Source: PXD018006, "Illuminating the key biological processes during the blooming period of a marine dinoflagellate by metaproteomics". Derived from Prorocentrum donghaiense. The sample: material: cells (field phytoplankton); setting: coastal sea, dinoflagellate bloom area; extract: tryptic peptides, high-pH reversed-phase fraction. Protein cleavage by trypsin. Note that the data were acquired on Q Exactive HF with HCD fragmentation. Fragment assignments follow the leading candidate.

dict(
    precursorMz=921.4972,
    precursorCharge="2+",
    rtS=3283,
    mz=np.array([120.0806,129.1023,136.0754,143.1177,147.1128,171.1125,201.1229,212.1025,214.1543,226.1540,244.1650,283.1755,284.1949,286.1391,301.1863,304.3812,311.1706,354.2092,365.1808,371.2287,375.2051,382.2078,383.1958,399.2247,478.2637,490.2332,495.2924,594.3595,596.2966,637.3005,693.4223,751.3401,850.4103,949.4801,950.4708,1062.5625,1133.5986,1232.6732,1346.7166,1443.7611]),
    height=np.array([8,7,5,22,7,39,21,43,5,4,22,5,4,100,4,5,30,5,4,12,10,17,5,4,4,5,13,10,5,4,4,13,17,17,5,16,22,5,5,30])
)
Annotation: 120.0806 is imm. F, 129.1023 is y1-H2O+, 143.1177 is a2+, 147.1128 is y1+, 171.1125 is b2+, 212.1025 is PN internal, 226.1540 is y2-H2O+, 244.1650 is y2+, 284.1949 is VAL internal, 286.1391 is b3+, 311.1706 is PNV internal, 371.2287 is a4+, 375.2051 is y3+, 382.2078 is PNVA internal, 399.2247 is b4+, 478.2637 is b5-H2O+, 490.2332 is y4+, 495.2924 is PNVAL internal, 594.3595 is PNVALV internal, 637.3005 is y5+, 751.3401 is y6+, 850.4103 is y7+, 949.4801 is y8+, 1062.5625 is y9+, 1133.5986 is y10+, 1232.6732 is y11+, 1346.7166 is y12+, 1443.7611 is y13+
Peptide: GLDIPNVALVVNFDMPK
Confidence: secure
Molecular formula: C84H136N20O24S
Explained intensity: 87%
Backbone bonds with an ion: 15 of 16
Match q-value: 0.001
Protein match: RNA helicase (PCOR1329_LOCUS44222, A0ABN9U1S2)
Location: 355-371